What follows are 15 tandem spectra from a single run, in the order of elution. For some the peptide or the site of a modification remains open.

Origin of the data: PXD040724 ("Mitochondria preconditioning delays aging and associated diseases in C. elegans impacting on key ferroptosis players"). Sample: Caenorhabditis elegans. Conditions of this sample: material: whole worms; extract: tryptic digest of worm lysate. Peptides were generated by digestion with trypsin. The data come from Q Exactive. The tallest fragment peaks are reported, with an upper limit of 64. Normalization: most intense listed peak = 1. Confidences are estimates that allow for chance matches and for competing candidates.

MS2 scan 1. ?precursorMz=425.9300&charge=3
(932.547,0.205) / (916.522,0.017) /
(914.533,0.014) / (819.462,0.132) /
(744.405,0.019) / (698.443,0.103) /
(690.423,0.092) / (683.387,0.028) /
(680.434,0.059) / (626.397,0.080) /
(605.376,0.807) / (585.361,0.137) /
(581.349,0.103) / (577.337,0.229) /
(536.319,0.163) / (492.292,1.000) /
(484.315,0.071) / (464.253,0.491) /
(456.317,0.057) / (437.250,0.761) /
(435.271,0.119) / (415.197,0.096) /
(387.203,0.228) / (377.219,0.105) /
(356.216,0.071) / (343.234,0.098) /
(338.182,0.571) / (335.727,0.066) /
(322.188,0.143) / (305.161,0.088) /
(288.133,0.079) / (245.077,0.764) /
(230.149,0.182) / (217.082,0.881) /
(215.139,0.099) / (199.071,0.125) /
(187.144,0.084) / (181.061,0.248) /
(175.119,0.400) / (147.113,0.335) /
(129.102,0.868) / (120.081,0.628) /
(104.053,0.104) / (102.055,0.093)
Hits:
#1 LTKLELLSMVK as its M+1 isotope (prob. 99%)
Residues whose order the peaks leave open: M9-V10
What each peak is:
ion	m/z
y1-H2O	129.102
y4	464.253
y1	147.113
y5	577.337
y8	932.547
b5	585.361
y7	819.462
y3	377.219
imm. M	104.053
y10^2	581.349
b6	698.443
b2	215.139
b3	343.234
imm. E	102.055
y6	690.423
a2	187.144
LEL internal	356.216
KLEL internal	484.315
b6-H2O	680.434
b4	456.317
y8-H2O	914.533

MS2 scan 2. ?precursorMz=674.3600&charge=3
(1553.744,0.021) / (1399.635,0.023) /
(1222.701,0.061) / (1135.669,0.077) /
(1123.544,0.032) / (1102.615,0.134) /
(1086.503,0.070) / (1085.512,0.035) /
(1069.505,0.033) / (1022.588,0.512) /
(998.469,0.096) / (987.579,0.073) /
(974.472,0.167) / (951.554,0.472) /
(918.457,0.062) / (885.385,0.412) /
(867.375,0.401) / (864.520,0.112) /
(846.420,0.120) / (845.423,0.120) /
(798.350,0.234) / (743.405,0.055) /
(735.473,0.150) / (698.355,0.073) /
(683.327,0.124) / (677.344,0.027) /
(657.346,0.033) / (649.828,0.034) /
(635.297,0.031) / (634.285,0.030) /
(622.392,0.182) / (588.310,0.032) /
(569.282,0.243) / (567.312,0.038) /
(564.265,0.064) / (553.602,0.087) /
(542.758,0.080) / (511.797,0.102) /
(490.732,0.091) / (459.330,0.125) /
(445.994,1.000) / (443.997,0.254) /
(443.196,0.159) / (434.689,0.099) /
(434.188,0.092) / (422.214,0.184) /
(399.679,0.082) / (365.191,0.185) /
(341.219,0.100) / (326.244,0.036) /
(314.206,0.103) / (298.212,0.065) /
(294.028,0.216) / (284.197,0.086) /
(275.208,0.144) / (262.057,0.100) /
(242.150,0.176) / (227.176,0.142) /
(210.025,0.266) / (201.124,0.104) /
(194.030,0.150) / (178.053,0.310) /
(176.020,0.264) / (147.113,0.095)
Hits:
#1 HGAVGFNDSLASELYALKK as its M+1 isotope (prob. 99%)
Residues whose order the peaks leave open: H1-V4, A16-L17
What each peak is:
ion	m/z
y9	1022.588
y8	951.554
b9	885.385
b9-H2O	867.375
b6	569.282
b8	798.350
b4	365.191
b5	422.214
y5	622.392
b9^2	443.196
y6	735.473
y2	275.208
y4	459.330
b7	683.327
y7	864.520
SL internal	201.124
y9^2	511.797
b9-H2O^2 M+1	434.689
b10	998.469
y1	147.113
b9-H2O^2	434.188
b10-H2O^2	490.732
b8^2	399.679
y10	1135.669
y11	1222.701
b11	1069.505
b13-H2O^2	634.285

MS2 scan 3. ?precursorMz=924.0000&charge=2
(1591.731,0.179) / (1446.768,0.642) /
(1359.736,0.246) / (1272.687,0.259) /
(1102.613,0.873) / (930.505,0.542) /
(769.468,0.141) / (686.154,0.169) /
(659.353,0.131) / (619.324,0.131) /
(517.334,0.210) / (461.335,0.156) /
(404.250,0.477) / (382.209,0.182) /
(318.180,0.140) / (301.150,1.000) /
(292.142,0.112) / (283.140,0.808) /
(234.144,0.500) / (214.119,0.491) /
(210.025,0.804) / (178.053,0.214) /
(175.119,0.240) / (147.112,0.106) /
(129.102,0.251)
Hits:
#1 VNSVSSGLLEDDIIAVSK as its M+1 isotope (prob. 99%)
Residues whose order the peaks leave open: V1-N2, S6-I13, A15-V16
What each peak is:
ion	m/z
b3	301.150
b3-H2O	283.140
y14	1446.768
y2	234.144
b2	214.119
y4	404.250
y1-H2O	129.102
y13	1359.736
y5	517.334
b4-H2O	382.209
y1	147.112

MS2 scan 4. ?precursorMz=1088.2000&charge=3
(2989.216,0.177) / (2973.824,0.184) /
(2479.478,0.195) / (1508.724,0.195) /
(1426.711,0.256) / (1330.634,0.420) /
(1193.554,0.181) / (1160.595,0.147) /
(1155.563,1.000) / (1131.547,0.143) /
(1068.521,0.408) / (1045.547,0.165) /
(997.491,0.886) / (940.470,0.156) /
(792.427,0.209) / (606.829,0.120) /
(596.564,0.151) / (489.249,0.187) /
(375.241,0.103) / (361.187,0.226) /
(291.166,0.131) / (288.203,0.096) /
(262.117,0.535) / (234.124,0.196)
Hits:
#1 NFVQIFQADKPAQC(+57.02)STTGLSAGSYSDLSLR as its M+1 isotope (prob. 85%)
#2 anything else (prob. 15%)
Residues whose order the peaks leave open: N1-F2, F6-T16, T17-L19, S23-L27, L29-R30
What each peak is:
ion	m/z
y11	1155.563
y9	997.491
b2	262.117
y25^2	1330.634
y10	1068.521
y14	1426.711
b3	361.187
a2	234.124
b4	489.249
y8	940.470
y3	375.241
y2	288.203

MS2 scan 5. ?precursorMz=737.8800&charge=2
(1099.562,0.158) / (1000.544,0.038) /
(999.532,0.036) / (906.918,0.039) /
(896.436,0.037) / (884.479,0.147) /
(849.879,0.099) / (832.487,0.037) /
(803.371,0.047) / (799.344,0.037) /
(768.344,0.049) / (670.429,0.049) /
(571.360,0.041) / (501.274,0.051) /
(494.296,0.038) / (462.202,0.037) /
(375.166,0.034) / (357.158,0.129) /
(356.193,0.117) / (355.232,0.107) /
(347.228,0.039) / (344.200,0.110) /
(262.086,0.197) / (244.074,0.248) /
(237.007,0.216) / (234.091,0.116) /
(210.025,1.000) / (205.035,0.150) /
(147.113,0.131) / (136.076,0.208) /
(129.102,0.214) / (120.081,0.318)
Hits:
#1 C(+57.02)TISQYLNFISK as its M+1 isotope (prob. 99%)
Residues whose order the peaks leave open: C1-T2, Y6-N8, I10-S11
What each peak is:
ion	m/z
imm. F	120.081
b2-H2O	244.074
y1-H2O	129.102
imm. Y	136.076
b2	262.086
y9	1099.562
y7	884.479
y1	147.113
b3-H2O	357.158
a2	234.091
y3	347.228
y4	494.296
b4	462.202
b3	375.166

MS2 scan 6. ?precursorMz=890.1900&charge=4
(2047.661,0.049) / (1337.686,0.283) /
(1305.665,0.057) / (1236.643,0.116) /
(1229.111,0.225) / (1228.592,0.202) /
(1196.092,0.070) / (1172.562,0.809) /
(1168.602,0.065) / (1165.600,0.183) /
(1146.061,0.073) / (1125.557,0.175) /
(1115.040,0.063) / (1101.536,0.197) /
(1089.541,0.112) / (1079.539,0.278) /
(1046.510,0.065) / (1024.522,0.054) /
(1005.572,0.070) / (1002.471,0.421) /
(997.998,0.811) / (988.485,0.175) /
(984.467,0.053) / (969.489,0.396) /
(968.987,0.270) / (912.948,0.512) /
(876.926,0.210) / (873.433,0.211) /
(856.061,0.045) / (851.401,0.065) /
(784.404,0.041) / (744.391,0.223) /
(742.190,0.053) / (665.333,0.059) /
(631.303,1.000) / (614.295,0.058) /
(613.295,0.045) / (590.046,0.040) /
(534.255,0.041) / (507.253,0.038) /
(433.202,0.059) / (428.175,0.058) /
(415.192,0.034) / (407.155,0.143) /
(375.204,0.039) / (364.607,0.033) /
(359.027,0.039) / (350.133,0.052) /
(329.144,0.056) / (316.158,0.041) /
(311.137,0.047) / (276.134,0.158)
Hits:
#1 ILGC(+57.02)RPVASVDHFN(+0.98)ADALGYADLVEEIPTGGDGK (prob. 75%)
#2 anything else (prob. 25%)
What each peak is:
ion	m/z
y7	631.303
b19^2	997.998
b22^2	1172.562
b17^2	912.948
y10	1002.471
b18^2	969.489
b20^2	1079.539
b23^2	1229.111
y8	744.391
y9	873.433
y11	1101.536
GYAD internal	407.155
b11	1168.602
b21^2	1115.040
y13^2	665.333
y5	433.202
b12	1305.665
y10-H2O	984.467
YAD internal	350.133
y7-H2O	613.295
y6	534.255
y7^2	316.158
y5-H2O	415.192

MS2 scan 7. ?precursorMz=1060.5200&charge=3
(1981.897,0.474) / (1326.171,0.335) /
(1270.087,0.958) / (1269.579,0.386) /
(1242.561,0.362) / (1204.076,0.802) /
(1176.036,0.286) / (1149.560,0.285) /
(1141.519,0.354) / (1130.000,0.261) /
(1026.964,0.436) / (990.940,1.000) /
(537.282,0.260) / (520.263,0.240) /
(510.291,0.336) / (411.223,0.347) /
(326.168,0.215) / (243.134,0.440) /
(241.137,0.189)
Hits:
#1 IEVSVLMGANLAPEVANDNFC(+57.02)EATIGC(+57.02)KR as its M+1 isotope (prob. 55%)
#2 anything else (prob. 45%)
What each peak is:
ion	m/z
y17^2	990.940
y23^2 M+1	1270.087
y22^2	1204.076
b2	243.134
y23^2	1269.579
b4-H2O	411.223
b5-H2O	510.291
y4	520.263
PEV internal	326.168

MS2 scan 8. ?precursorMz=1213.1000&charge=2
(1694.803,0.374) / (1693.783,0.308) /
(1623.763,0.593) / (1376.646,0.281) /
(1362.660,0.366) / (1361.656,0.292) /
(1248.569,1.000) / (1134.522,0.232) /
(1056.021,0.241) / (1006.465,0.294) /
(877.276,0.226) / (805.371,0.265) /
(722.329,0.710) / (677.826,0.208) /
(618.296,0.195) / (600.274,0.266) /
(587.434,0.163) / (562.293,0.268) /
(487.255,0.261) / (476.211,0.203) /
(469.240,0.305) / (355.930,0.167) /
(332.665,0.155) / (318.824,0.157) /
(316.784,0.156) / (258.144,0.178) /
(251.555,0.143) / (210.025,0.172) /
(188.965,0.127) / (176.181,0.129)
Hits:
#1 SAVASAMLAN(+0.98)FLNQGQVC(+57.02)TNATR (prob. 70%)
#2 SAVASAMLANFLNQGQVC(+57.02)TNATR as its M+1 isotope (prob. 20%)
The 1 Da shift has two readings: isotope or deamidation.
What each peak is (top candidate):
ion	m/z
y11	1248.569
y6	722.329
y14	1623.763
y15	1694.803
y12 M+1	1362.660
b6-H2O	469.240
y9	1006.465
y12	1361.656
y5	562.293
b7-H2O	600.274
b6	487.255
y10	1134.522
b7	618.296
b3	258.144

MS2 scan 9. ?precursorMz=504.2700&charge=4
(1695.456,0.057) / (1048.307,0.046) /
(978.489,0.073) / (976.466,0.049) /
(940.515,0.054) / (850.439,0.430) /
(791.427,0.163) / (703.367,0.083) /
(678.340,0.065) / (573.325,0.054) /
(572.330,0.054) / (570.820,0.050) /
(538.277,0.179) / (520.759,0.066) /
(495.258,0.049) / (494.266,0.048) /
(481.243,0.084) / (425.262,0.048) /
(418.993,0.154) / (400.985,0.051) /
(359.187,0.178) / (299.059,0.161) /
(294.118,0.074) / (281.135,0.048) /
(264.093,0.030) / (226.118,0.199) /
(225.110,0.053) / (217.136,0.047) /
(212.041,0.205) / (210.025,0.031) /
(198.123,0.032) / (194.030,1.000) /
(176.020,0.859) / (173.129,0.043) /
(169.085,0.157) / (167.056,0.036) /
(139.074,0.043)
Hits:
#1 LSDKFSLFPQFMFHLR as its M+1 isotope (prob. 99%)
Residues whose order the peaks leave open: L1-S6, H14-R16
What each peak is:
ion	m/z
y6	850.439
y8^2	538.277
y8^3	359.187
b7	791.427
y7-NH3^2	481.243
y5	703.367
y7	978.489
b6	678.340
y4	572.330
FSLF internal	495.258
y3	425.262
a2	173.129

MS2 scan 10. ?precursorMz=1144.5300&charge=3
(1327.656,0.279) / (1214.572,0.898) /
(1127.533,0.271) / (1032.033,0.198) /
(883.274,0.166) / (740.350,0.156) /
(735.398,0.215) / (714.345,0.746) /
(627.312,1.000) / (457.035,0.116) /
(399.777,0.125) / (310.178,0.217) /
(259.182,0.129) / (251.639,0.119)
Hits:
#1 EWSEGGYSPFNDPPQGEILISGENISPGYYK as its M+1 isotope (prob. 40%)
#2 EWSEGGYSPFNDPPQ(+0.98)GEILISGENISPGYYK (prob. 10%)
#3 EWSEGGYSPFN(+0.98)DPPQGEILISGENISPGYYK (prob. 10%)
#4 anything else (prob. 40%)
The 1 Da shift has two readings: isotope or deamidation.
What each peak is (top candidate):
ion	m/z
y5	627.312
y11	1214.572
y6	714.345
y12	1327.656
y10	1127.533
y2	310.178

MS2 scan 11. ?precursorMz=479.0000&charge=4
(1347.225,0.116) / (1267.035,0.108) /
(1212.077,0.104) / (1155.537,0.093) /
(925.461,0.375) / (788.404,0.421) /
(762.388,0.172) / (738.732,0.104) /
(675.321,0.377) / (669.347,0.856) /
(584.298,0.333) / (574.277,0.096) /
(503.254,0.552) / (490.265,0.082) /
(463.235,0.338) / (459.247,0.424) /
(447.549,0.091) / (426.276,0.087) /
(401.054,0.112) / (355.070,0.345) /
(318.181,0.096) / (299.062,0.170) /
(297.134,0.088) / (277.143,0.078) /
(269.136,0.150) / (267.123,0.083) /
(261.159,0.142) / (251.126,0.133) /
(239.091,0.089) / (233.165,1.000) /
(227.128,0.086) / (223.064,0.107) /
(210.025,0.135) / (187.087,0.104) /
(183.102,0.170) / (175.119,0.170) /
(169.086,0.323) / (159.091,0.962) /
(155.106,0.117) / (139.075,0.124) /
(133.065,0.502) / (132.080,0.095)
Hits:
#1 FLGAWGLLEHLTDFHR as its M+1 isotope (prob. 99%)
Residues whose order the peaks leave open: F1-L2, G6-L7, L8-E9, F14-H15
What each peak is:
ion	m/z
a2	233.165
imm. W	159.091
y11^2	669.347
y3	459.247
y6	788.404
y5	675.321
y7	925.461
y7^2	463.235
y9^2	584.298
y12^2	762.388
y1	175.119
b2	261.159
b3	318.181
y4	574.277

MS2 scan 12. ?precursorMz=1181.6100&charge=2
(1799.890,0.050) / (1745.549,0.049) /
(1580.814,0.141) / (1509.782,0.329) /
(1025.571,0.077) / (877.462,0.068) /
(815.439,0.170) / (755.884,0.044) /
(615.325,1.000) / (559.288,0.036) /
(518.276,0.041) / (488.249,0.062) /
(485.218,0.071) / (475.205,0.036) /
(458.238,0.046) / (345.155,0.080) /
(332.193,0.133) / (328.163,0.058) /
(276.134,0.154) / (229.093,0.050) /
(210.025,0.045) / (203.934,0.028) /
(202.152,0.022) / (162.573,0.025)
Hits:
#1 FQSISAFAPIC(+57.02)NPITVPWGQK as its M+1 isotope (prob. 90%)
Residues whose order the peaks leave open: F1-Q2, S3-F7, P9-N12, P13-I14, T15-V16, G19-K21
What each peak is:
ion	m/z
y5	615.325
y13	1509.782
y7	815.439
b2	276.134
y14	1580.814
y3	332.193
b3-H2O	345.155
y9	1025.571
PIC(+57.02)N internal	485.218
b4-H2O	458.238
y4	518.276

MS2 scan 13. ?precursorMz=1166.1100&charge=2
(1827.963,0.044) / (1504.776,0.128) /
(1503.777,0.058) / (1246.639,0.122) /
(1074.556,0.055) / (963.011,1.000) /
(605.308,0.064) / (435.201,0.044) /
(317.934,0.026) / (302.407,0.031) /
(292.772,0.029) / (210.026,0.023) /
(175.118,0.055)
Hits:
#1 YIEPPGGISGLTANELLGLMER as its M+1 isotope (prob. 90%)
Residues whose order the peaks leave open: Y1-E3, P5-I8, S9-L11, T12-A13, N14-L17, G18-L19, M20-E21
What each peak is:
ion	m/z
y19^2	963.011
y14 M+1	1504.776
y11	1246.639
y5	605.308
y14	1503.777
y9	1074.556
y1	175.118
y3	435.201
y18	1827.963

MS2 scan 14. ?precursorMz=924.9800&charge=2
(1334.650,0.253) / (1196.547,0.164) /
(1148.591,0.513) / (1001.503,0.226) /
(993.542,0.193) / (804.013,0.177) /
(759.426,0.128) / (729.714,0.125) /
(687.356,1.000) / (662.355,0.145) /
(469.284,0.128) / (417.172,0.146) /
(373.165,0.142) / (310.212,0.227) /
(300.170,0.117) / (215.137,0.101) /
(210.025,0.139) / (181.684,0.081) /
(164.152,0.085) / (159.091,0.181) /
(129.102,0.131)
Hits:
#1 LTLWWFNSIPWTGAR as its M+1 isotope (prob. 90%)
Residues whose order the peaks leave open: L1-T2, L3-W4, N7-I9, P10-R15
What each peak is:
ion	m/z
y6	687.356
y10	1148.591
y11	1334.650
b3-H2O	310.212
y9	1001.503
imm. W	159.091
WW internal	373.165
LW internal	300.170
b2	215.137

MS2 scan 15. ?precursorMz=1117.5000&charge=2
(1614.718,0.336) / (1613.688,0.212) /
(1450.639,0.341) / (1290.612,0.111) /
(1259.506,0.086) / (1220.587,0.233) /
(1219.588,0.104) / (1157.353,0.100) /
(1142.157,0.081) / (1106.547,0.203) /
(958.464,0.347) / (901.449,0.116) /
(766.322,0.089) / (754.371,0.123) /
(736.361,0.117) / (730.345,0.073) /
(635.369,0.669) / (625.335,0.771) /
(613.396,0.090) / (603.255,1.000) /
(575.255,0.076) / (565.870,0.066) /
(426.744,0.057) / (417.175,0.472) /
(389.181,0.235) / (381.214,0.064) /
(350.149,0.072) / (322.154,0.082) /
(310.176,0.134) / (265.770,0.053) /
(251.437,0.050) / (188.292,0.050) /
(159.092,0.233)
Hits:
#1 QAAYWYC(+57.02)ANFGFEPFAYK as its M+1 isotope (prob. 95%)
Residues whose order the peaks leave open: Q1-W5, N9-F10, P14-F15, Y17-K18
What each peak is:
ion	m/z
b5-NH3	603.255
y5	625.335
b4-NH3	417.175
y8	958.464
y12	1450.639
y10 M+1	1220.587
imm. W	159.092
y13	1613.688
y2	310.176
y6	754.371
y6-H2O	736.361
y7	901.449
y11	1290.612
y10	1219.588
b6-NH3	766.322
YW-CO internal	322.154
YW internal	350.149
y3	381.214